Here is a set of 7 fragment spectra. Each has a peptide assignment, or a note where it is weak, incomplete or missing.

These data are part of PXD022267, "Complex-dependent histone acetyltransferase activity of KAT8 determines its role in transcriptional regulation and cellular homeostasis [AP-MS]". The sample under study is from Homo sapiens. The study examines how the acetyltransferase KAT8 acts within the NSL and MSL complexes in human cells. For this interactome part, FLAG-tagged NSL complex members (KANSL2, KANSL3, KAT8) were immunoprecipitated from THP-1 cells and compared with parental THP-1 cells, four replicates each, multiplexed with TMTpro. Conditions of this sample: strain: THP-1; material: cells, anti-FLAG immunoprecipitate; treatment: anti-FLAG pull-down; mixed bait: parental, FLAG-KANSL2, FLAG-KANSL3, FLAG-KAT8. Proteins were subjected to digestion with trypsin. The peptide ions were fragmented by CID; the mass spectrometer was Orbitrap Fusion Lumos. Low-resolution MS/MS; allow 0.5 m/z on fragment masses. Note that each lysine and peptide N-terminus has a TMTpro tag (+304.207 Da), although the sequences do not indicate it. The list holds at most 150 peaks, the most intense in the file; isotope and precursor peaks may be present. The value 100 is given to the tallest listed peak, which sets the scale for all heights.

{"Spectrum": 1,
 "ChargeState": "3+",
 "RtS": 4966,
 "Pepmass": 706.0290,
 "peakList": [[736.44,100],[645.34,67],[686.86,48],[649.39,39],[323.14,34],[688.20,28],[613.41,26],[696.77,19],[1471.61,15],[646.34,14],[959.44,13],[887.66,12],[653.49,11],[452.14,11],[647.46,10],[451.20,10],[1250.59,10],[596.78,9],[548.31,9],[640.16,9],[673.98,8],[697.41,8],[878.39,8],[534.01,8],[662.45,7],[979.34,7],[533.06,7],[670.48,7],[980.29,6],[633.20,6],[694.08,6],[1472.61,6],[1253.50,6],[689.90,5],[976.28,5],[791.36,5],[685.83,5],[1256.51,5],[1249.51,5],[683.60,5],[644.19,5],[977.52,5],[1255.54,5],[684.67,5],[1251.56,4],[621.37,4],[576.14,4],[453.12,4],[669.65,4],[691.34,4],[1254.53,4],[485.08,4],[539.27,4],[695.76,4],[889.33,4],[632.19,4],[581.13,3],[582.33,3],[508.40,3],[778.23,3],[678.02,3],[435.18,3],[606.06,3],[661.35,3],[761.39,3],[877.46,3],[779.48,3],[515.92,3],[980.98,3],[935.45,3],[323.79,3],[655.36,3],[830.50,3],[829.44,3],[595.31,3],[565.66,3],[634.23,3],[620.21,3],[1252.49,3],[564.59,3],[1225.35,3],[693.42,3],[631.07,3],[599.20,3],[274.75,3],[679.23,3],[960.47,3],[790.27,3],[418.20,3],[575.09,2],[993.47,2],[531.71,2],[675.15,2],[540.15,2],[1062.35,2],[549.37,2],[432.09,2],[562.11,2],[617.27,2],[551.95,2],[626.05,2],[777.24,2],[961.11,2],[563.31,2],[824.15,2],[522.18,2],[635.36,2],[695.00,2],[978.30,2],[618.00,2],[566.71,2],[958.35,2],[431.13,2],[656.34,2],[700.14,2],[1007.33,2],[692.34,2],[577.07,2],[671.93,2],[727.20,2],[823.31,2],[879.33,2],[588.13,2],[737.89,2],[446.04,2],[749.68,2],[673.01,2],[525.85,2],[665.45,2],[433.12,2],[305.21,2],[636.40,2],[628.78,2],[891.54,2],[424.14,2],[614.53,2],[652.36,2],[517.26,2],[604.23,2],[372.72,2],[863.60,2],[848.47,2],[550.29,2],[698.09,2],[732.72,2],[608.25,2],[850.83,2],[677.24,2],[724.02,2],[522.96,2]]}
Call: DEPEDDGYFVPPK
How sure: very high, 99%
Explained peaks: 323.14 y3^2+; 451.20 y1; 548.31 y2; 613.41 b8^2+; 645.34 y3; 686.86 b9^2+; 736.44 b10^2+; 1062.35 b7; 1471.61 b10; 1472.61 b10 M+1

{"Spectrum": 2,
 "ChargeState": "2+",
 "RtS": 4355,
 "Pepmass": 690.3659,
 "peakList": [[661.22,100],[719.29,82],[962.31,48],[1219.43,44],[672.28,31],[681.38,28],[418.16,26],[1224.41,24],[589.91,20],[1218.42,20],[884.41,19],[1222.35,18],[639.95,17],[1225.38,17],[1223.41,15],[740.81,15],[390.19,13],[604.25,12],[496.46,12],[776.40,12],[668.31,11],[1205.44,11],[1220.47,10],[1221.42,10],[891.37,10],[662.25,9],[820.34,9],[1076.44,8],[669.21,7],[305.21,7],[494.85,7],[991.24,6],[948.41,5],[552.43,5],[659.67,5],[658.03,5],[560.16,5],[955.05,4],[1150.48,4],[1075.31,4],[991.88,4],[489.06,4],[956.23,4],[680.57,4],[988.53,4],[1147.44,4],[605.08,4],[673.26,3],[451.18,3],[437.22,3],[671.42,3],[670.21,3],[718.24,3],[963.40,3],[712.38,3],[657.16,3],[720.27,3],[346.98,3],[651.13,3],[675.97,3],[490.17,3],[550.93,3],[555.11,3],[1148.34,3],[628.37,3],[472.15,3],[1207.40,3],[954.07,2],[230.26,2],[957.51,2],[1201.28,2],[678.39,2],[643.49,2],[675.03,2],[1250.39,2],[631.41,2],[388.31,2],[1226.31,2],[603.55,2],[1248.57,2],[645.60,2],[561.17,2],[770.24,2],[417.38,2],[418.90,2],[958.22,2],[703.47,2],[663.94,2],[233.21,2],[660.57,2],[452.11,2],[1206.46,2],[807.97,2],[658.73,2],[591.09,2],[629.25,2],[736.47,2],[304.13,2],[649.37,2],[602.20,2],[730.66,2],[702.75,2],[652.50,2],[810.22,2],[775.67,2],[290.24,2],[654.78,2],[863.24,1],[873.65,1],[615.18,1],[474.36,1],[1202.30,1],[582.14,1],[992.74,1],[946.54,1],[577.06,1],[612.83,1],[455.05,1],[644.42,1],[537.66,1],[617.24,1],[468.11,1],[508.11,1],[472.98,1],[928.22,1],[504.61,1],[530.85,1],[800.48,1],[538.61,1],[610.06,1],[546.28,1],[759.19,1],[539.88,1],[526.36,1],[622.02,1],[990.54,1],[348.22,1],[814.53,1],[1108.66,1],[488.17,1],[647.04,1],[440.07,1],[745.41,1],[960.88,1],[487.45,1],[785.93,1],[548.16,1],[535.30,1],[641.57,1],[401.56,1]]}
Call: LWDTAGQER
How sure: low, 50%
Also possible: IWDTAGQER (low, 50%)
Explained peaks, taking the likeliest candidate: 390.19 a1; 418.16 b1; 472.15 y4-NH3; 489.06 y4; 560.16 y5; 561.17 y5 M+1; 604.25 b2; 605.08 b2 M+1; 661.22 y6; 662.25 y6 M+1; 681.38 prec-H2O^2+; 719.29 b3; 720.27 b3 M+1; 776.40 y7; 820.34 b4; 891.37 b5; 948.41 b6; 962.31 y8; 963.40 y8 M+1; 1076.44 b7; 1205.44 b8; 1206.46 b8 M+1

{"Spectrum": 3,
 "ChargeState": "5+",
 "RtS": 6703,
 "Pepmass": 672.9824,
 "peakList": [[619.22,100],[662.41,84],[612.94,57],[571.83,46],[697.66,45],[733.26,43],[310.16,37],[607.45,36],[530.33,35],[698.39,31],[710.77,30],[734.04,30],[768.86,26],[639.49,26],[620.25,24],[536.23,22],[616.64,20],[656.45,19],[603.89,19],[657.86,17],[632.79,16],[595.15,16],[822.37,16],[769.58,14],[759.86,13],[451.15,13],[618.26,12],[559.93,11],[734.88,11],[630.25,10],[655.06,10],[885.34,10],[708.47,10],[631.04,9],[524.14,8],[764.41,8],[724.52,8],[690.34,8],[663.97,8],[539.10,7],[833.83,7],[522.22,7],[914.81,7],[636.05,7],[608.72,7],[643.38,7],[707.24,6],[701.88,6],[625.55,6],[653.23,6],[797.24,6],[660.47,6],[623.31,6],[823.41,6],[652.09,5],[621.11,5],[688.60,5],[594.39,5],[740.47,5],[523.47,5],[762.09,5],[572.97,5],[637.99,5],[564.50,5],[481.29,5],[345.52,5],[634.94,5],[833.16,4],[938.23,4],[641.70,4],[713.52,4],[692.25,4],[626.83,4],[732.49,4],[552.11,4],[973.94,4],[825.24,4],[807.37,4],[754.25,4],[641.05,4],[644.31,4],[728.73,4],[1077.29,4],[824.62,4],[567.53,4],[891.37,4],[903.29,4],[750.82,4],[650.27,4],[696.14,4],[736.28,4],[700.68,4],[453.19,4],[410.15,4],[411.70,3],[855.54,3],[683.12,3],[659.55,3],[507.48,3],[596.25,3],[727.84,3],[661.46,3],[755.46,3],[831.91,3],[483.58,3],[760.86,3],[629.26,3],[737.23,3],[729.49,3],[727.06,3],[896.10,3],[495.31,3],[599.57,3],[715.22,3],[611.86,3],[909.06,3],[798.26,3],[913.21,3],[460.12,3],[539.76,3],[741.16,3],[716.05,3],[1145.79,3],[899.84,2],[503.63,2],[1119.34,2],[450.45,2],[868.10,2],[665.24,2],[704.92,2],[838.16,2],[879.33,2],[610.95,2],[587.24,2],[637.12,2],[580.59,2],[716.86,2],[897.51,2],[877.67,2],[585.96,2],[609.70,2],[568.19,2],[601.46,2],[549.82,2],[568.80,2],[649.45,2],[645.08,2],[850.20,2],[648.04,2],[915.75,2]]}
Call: AFLADPSAFVAAAPVAAATTAAPAAAAAPAK
How sure: very high, 99%
Explained peaks: 310.16 y3^2+; 451.15 y1; 536.23 y9^2+; 571.83 y10^2+; 607.45 y11^2+; 612.94 b9^2+; 618.26 b3-H2O; 619.22 y3; 620.25 y3 M+1; 657.86 y12^2+; 662.41 b10^2+; 708.47 y13^2+; 822.37 b5; 823.41 b5 M+1

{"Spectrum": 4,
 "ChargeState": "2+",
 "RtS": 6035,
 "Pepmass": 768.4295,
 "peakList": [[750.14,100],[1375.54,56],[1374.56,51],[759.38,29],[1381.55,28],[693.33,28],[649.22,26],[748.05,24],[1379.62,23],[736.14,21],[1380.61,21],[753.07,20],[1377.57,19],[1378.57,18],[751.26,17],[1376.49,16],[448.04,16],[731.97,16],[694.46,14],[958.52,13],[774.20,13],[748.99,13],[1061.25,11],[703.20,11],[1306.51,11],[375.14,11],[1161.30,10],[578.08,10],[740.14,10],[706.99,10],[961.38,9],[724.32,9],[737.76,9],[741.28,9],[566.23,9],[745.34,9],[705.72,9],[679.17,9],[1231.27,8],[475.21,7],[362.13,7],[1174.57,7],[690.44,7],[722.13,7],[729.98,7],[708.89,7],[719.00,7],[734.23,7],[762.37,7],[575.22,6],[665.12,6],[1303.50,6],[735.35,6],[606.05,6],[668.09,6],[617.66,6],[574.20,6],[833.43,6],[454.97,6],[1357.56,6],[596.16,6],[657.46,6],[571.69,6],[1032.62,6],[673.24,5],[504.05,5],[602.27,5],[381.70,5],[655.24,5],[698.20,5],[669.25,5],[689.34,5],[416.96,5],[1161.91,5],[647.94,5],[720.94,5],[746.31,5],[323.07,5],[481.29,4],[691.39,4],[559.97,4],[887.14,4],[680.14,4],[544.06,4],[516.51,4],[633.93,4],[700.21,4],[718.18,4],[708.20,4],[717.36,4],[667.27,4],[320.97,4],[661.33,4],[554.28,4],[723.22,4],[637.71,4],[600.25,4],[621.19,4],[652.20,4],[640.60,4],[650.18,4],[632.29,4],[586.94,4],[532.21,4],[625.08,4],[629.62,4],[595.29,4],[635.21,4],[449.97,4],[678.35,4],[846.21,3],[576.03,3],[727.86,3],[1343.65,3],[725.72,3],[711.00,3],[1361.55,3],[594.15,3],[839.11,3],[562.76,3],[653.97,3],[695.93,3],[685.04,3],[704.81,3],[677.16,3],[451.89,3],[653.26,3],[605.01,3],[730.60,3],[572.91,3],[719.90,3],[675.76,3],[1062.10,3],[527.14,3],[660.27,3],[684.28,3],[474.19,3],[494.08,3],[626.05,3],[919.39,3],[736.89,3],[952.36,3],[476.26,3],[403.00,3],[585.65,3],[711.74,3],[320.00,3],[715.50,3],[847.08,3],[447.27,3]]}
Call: GLCAIAQAESLR
How sure: high, 90%
Explained peaks: 362.13 b1; 375.14 y3; 447.27 a2; 475.21 b2; 476.26 b2 M+1; 504.05 y4; 575.22 y5; 578.08 b3; 621.19 a4; 649.22 b4; 650.18 b4 M+1; 703.20 y6; 759.38 prec-H2O^2+; 762.37 b5; 774.20 y7; 833.43 b6; 958.52 y9; 961.38 b7; 1061.25 y10; 1062.10 y10 M+1; 1161.30 b9; 1174.57 y11; 1343.65 b11-H2O; 1361.55 b11

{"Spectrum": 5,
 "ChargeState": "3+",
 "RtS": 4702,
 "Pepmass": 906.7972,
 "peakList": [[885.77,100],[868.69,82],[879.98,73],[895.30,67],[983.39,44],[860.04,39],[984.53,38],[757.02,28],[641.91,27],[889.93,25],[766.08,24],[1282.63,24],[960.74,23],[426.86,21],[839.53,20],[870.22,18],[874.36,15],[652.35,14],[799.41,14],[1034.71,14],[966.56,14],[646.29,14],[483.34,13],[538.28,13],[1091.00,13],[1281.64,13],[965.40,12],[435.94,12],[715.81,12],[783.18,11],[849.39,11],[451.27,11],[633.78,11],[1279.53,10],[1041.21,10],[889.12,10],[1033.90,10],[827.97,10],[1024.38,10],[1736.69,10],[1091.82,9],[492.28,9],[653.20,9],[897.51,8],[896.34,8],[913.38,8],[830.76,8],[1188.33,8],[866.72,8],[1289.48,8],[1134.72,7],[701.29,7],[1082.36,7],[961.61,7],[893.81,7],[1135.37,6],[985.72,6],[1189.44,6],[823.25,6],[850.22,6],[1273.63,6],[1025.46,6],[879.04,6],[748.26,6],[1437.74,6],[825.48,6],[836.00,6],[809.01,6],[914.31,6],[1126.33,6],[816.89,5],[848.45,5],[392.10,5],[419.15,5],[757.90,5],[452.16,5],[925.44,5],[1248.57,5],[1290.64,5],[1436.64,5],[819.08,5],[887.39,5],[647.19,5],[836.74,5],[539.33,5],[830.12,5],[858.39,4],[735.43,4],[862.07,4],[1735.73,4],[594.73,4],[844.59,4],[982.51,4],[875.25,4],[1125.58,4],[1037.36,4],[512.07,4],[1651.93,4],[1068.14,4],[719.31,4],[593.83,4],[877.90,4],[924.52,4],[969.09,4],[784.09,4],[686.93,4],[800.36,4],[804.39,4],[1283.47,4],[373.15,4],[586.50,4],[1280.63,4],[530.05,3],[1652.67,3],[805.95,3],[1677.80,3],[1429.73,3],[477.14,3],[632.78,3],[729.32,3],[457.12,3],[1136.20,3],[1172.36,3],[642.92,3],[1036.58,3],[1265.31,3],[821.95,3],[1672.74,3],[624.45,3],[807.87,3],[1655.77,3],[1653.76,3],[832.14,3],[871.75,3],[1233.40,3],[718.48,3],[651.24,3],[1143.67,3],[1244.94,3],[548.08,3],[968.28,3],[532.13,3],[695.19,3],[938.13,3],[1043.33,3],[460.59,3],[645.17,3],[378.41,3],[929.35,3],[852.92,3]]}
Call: NLNHSLPSDFTFQNM(+15.99)NSK
How sure: very high, 99%
Explained peaks: 419.15 b1; 435.94 b5^2+; 451.27 y1; 492.28 b6^2+; 538.28 y2; 539.33 y2 M+1; 641.91 b9^2+; 646.29 b3; 647.19 b3 M+1; 652.35 y3; 715.81 b10^2+; 757.02 b11-H2O^2+; 766.08 b11^2+; 799.41 y4; 800.36 y4 M+1; 839.53 b12^2+; 868.69 y12^2+; 913.38 y5; 914.31 y5 M+1; 960.74 b14^2+; 965.40 b6-H2O; 966.56 b6-NH3; 983.39 b6; 1024.38 y6-NH3; 1025.46 y6-NH3 M+1; 1033.90 b15^2+; 1091.00 b16^2+; 1282.63 b9; 1283.47 b9 M+1; 1429.73 b10; 1436.64 y9; 1677.80 b12; 1735.73 y12

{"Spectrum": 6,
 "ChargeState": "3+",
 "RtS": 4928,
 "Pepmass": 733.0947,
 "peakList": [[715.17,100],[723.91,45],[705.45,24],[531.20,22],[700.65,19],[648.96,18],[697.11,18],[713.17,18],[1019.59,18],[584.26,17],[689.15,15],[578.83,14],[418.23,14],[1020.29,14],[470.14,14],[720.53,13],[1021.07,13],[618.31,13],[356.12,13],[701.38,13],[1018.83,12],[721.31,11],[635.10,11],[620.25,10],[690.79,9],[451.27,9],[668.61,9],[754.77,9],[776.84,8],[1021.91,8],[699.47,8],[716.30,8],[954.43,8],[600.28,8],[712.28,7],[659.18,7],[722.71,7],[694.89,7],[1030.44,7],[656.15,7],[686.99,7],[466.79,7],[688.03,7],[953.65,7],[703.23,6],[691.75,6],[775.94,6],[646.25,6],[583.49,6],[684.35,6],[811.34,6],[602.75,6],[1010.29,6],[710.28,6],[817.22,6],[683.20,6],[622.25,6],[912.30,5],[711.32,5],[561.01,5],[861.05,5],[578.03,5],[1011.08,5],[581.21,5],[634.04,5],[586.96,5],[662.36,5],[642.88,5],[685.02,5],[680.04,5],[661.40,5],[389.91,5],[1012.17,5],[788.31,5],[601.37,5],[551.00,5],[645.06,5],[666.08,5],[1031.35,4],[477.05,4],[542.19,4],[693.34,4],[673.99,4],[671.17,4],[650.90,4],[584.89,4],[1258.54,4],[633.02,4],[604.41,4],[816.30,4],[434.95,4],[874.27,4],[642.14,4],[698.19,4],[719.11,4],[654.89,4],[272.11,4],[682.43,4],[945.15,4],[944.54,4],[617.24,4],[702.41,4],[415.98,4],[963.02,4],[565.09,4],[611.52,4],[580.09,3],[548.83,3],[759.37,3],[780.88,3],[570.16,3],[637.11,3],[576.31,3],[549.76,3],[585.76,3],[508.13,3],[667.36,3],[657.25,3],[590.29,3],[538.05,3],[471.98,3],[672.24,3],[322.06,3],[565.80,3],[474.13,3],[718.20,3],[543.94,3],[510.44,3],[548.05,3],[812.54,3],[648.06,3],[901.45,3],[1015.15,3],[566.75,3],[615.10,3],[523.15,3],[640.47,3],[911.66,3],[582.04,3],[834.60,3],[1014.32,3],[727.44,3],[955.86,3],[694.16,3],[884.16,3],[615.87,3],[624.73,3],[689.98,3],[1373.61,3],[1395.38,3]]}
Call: KSDIDEIVLVGGSTR
How sure: moderate, 80%
Explained peaks: 451.27 y9^2+; 470.14 b3^2+; 576.31 y6; 584.26 b5^2+; 648.96 b6^2+; 689.15 y7; 689.98 y7 M+1; 705.45 b7^2+; 754.77 b8^2+; 901.45 y9

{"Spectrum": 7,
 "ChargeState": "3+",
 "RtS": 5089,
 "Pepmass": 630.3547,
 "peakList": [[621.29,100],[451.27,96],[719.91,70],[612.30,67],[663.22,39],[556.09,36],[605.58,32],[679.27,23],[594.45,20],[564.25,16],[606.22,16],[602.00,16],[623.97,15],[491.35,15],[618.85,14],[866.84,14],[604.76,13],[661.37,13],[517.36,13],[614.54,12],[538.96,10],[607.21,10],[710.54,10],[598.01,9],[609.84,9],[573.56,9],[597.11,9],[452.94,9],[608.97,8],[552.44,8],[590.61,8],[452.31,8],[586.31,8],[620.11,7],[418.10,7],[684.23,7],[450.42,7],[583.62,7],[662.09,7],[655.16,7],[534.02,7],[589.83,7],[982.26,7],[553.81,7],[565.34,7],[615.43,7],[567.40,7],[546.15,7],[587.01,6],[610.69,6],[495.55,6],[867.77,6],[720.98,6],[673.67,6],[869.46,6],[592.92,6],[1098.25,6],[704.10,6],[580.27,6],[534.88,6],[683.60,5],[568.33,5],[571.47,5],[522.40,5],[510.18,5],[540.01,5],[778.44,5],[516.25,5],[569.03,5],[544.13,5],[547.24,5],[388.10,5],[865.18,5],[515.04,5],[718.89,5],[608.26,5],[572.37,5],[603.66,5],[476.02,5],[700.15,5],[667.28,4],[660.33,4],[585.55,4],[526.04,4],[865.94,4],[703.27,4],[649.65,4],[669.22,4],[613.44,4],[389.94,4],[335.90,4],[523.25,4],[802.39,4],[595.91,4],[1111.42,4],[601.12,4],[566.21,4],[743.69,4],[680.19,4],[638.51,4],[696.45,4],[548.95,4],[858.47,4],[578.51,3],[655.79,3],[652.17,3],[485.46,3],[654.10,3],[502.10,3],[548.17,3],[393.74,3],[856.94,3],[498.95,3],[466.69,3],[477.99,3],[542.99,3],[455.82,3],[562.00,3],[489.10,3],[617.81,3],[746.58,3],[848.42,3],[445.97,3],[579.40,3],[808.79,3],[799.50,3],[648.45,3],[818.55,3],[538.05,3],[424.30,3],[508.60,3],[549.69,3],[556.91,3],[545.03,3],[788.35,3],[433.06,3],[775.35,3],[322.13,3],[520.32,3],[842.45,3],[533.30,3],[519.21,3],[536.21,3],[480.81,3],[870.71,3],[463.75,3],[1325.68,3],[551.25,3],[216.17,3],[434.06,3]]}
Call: QTYGDIEVDLK
How sure: very high, 98%
Explained peaks: 451.27 y1; 452.31 y1 M+1; 556.09 b7^2+; 564.25 y2; 565.34 y2 M+1; 597.11 y8^2+ or b8-H2O^2+; 605.58 b8^2+; 661.37 y3-H2O; 663.22 b9^2+; 679.27 y3; 680.19 y3 M+1; 719.91 b10^2+; 778.44 y4; 869.46 b5; 1111.42 b7; 1325.68 b9